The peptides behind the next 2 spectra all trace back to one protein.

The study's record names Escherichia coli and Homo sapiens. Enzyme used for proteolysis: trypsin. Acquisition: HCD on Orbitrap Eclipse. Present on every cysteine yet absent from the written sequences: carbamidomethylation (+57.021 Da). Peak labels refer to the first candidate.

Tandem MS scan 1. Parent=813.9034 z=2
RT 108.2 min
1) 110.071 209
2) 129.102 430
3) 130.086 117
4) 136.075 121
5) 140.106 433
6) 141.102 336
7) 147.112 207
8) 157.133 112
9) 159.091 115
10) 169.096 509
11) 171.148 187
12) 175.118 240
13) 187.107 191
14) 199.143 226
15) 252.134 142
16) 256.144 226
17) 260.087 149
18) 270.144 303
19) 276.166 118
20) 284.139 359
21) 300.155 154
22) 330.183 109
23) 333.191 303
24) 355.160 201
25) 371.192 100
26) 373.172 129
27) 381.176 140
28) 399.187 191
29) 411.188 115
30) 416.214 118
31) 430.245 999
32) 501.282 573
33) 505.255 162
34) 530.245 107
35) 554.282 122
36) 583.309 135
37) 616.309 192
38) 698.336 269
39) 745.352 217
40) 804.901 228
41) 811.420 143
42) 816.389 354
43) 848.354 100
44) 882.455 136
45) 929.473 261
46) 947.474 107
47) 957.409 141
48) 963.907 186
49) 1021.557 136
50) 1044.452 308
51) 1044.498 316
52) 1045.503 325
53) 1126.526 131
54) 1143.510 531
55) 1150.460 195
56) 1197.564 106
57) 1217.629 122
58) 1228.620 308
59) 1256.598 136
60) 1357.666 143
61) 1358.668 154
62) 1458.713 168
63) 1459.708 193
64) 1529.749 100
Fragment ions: 430.25 y3, 501.28 y4, 169.10 b2, 129.10 y1-H2O, 284.14 int(PW), 816.39 y7, 141.10 a2, 1045.50 y9 13C, 1044.50 y9, 1228.62 y10, 333.19 y2, 270.14 b3, 698.34 b6, 929.47 y8, 804.90 p-H2O^2, 256.14 int(PW-CO), 745.35 y6, 147.11 y1, 1459.71 y12 13C, 616.31 y5, 399.19 b4, 1458.71 y12, 1358.67 y11 13C, 300.16 int(K(prop)D), 1357.67 y11, 811.42 b7, 252.13 b3-H2O, 381.18 b4-H2O, 882.46 b8, 583.31 b5, 1126.53 b10, 130.09 y1-NH3, 159.09 imm(W), 530.25 int(TEK(prop)D), 1197.56 b11, 371.19 a4, 1529.75 y13
Possible identities:
* PATEK(prop)DLAEDAPWK	fairly confident

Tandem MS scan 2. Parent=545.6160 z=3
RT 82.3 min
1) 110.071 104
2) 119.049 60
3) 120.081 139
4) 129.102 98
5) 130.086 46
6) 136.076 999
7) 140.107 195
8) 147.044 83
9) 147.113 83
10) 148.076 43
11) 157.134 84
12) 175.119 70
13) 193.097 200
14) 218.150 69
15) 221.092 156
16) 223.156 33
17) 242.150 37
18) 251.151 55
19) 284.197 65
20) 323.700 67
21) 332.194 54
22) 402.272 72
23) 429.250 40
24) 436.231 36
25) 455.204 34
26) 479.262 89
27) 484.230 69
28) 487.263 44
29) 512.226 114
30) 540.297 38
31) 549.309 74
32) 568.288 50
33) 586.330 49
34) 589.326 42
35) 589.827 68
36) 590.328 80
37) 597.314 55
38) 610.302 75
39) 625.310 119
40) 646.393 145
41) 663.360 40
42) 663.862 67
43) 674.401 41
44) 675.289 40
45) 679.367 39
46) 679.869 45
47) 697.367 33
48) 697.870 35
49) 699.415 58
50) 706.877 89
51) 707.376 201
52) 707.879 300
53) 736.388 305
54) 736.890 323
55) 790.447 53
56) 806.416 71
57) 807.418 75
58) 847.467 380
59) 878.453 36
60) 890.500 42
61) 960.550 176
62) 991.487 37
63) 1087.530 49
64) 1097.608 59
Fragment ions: 136.08 imm(Y), 847.47 y8, 736.89 y14^2 13C, 736.39 y14^2, 707.88 y13^2, 193.10 a2, 960.55 y9, 221.09 b2, 646.39 y5, 120.08 imm(F), 625.31 int(PYHIGG), 110.07 imm(H), 129.10 y1-H2O, 147.11 y1, 549.31 y10^2, 402.27 y3, 218.15 y2, 323.70 y5^2, 1097.61 y10, 251.15 int(HI), 790.45 y7, 568.29 int(PYHIG), 130.09 y1-NH3, 679.87 y12^2 13C, 675.29 b6, 429.25 int(PFK(prop)), 679.37 y12^2, 455.20 int(GPYH), 223.16 int(HI-CO)
Possible identities:
* YGGPYHIGGSPFK(prop)AK	fairly confident

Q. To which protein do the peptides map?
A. Filamin-A (FLNA, P21333, Homo sapiens).